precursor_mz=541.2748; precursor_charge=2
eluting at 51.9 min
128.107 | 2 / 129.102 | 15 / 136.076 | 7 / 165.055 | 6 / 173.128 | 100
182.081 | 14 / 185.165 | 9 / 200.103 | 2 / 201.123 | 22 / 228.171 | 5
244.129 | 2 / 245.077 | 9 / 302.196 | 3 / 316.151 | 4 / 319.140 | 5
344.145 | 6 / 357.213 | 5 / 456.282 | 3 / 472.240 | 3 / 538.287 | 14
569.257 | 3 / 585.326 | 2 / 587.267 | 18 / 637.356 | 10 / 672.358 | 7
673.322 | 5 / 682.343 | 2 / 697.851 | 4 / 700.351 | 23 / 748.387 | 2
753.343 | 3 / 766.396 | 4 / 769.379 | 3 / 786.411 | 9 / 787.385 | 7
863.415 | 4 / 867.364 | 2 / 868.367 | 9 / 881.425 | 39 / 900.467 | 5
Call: TVDVEDKIY
Certainty: leaning, 65%
Alternatives: TDVVEDKIY (doubtful, 10%)
Fragment assignments under the best match: {"136.08": "imm. Y", "173.13": "a2", "182.08": "y1", "201.12": "b2", "244.13": "internal DK", "245.08": "internal ED", "316.15": "b3", "344.15": "internal DVE", "357.21": "internal DKI", "472.24": "internal VEDK", "538.29": "y4", "748.39": "y6-H2O", "766.40": "y6", "769.38": "b7-H2O", "787.39": "b7", "863.42": "y7-H2O", "881.43": "y7", "900.47": "b8"}

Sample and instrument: Source species: Homo sapiens. The sample: extract: HLA-I bound peptides (immunoprecipitation). Protease digestion: not performed. MS instrument: Orbitrap Fusion Lumos | fragmentation: HCD.